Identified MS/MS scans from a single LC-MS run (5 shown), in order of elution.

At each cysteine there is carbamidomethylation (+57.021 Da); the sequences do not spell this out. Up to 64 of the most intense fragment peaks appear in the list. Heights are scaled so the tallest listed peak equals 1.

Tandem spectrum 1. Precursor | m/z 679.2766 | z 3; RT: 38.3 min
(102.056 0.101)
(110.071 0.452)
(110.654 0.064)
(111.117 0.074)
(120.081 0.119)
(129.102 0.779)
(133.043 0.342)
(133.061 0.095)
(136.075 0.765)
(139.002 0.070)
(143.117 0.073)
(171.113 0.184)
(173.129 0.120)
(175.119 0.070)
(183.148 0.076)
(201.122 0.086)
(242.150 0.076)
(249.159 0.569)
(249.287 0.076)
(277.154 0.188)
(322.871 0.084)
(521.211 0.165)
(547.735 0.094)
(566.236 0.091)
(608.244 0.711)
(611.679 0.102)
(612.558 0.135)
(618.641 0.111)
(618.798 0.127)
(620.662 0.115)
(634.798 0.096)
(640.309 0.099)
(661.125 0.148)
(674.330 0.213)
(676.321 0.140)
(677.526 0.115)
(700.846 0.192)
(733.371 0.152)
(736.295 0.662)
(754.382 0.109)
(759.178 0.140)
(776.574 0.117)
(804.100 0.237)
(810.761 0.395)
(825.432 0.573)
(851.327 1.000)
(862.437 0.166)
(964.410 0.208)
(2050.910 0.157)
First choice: YLECASCTSLDQSCERG
Certainty: probable
Peak assignments: {"102.056": "immonium E", "133.043": "immonium C(cam)", "136.075": "immonium Y", "249.159": "a(2)", "277.154": "b(2)", "521.211": "y(4)", "608.244": "y(5)", "736.295": "y(6)", "851.327": "y(7)", "964.410": "y(8)"}

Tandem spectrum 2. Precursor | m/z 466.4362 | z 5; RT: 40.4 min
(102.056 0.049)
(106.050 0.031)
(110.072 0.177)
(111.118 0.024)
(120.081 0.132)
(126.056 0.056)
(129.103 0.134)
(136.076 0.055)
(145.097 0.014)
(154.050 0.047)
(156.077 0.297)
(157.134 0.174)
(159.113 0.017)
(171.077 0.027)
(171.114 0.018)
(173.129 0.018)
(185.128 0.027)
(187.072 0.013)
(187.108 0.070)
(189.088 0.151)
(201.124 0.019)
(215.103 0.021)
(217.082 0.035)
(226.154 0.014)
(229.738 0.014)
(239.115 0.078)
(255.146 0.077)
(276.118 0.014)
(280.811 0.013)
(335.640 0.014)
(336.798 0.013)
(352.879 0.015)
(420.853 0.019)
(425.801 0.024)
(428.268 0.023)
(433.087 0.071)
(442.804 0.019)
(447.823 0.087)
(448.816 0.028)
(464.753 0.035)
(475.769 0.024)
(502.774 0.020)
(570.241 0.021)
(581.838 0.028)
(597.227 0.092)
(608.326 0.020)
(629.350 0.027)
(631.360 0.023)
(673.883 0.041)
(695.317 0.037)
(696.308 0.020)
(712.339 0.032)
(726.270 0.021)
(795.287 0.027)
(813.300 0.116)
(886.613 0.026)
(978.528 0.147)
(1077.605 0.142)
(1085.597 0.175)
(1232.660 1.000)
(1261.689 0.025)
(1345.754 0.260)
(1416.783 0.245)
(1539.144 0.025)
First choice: SETHGGEDVAIFARGPQAHLVH
Certainty: probable
Peak assignments: {"102.056": "immonium E", "110.072": "immonium H", "120.081": "immonium F", "156.077": "y(1)", "157.134": "AI-CO internal", "171.114": "VA internal", "185.128": "AI internal", "187.072": "GE internal", "187.108": "DV-CO internal", "189.088": "a(2)", "215.103": "DV internal", "217.082": "b(2)", "239.115": "TH internal", "255.146": "y(2)", "276.118": "b(6)-H2O 2+", "608.326": "y(11)-NH3 2+", "795.287": "b(8)-H2O", "813.300": "b(8)", "1085.597": "y(10)", "1232.660": "y(11)", "1345.754": "y(12)", "1416.783": "y(13)"}

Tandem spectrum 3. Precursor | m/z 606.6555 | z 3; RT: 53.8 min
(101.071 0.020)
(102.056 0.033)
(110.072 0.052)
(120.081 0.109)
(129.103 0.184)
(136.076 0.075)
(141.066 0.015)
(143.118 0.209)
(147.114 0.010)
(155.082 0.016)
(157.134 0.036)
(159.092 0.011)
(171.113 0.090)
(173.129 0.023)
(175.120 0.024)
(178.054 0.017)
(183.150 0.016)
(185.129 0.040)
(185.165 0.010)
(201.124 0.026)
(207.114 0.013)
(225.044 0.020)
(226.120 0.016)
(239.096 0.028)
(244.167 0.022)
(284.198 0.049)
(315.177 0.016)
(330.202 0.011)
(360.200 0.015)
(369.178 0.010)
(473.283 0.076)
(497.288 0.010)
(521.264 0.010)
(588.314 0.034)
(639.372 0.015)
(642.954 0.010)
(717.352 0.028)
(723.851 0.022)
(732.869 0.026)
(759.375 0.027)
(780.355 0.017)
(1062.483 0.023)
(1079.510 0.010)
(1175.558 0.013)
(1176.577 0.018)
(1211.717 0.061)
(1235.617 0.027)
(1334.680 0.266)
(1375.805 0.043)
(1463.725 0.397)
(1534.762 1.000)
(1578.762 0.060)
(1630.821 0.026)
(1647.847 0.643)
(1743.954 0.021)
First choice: GIIAEVRAQYEDIANR
Certainty: secure
Peak assignments: {"101.071": "immonium Q", "102.056": "immonium E", "136.076": "immonium Y", "143.118": "a(2)", "157.134": "IA-CO internal", "171.113": "b(2)", "175.120": "y(1)", "185.129": "IA internal", "284.198": "b(3)", "360.200": "y(3)", "473.283": "y(4)", "588.314": "y(5)", "717.352": "y(6)", "723.851": "y(12)-NH3 2+", "759.375": "y(13)-NH3 2+", "1062.483": "y(9)-NH3", "1079.510": "y(9)", "1235.617": "y(10)", "1334.680": "y(11)", "1463.725": "y(12)", "1534.762": "y(13)", "1630.821": "y(14)-NH3", "1647.847": "y(14)"}

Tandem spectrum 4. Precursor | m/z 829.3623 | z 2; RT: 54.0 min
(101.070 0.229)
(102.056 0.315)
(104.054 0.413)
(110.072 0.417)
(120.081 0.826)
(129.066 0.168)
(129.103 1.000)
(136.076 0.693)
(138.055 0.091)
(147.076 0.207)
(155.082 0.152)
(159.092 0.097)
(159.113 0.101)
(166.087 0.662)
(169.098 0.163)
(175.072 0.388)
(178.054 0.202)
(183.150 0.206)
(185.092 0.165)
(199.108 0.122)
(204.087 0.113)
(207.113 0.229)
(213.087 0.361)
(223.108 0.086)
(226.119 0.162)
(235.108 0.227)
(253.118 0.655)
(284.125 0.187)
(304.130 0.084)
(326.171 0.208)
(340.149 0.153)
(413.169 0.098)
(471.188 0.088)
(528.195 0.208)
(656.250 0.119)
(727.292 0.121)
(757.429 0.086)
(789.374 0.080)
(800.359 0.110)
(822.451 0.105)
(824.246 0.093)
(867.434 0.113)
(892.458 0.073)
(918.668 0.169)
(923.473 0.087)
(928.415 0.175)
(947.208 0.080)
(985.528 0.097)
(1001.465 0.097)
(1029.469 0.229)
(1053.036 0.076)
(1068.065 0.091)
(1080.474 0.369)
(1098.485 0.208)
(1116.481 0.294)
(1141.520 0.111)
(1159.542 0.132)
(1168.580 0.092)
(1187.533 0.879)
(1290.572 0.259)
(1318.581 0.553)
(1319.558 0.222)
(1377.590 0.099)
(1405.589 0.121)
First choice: [Acetyl]-TSYSYRQTSAMSSF
Certainty: secure
Peak assignments: {"101.070": "immonium Q", "104.054": "immonium M", "120.081": "immonium F", "136.076": "immonium Y", "147.076": "SS-CO internal", "166.087": "y(1)", "175.072": "SS internal", "213.087": "b(2)-H2O", "235.108": "y(2)-H2O", "253.118": "y(2)", "340.149": "y(3)", "471.188": "y(4)", "800.359": "b(6)", "928.415": "b(7)", "1001.465": "a(8)", "1029.469": "b(8)", "1098.485": "b(9)-H2O", "1116.481": "b(9)", "1159.542": "y(10)-H2O", "1187.533": "b(10)", "1290.572": "a(11)", "1318.581": "b(11)", "1405.589": "b(12)"}

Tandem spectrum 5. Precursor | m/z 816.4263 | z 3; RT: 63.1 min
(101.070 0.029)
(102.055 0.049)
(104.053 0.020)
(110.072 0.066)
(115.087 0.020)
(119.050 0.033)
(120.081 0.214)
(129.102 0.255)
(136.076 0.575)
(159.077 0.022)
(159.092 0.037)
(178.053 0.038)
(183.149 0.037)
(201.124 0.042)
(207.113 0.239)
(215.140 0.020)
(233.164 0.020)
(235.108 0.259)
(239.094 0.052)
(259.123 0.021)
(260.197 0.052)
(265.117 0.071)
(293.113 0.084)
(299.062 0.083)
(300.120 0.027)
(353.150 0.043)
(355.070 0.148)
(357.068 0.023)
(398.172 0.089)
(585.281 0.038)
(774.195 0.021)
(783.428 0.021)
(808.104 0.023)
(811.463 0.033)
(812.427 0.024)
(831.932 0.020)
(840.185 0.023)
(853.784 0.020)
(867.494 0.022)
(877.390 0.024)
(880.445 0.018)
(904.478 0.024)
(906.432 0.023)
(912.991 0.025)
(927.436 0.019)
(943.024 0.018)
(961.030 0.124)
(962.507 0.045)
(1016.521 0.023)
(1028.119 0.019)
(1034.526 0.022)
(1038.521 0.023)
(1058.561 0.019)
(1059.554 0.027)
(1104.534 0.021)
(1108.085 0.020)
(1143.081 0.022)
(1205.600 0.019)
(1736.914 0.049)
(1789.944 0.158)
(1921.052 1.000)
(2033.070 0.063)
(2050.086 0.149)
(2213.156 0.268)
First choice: YAYEPSDTALLYDNMKKALKL
Certainty: probable
Peak assignments: {"102.055": "immonium E", "104.053": "immonium M", "136.076": "immonium Y", "207.113": "a(2)", "235.108": "b(2)", "260.197": "y(2)", "265.117": "YE-CO internal", "293.113": "YE internal", "300.120": "PSD internal", "398.172": "b(3)", "811.463": "y(14) 2+", "961.030": "y(17) 2+", "1921.052": "y(17)", "2033.070": "y(18)-NH3", "2050.086": "y(18)", "2213.156": "y(19)"}

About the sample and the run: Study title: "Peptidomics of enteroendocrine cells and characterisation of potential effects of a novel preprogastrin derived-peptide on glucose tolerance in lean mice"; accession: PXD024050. The origin of the sample is Mus musculus. Protease: none. The measurements were made on Q Exactive.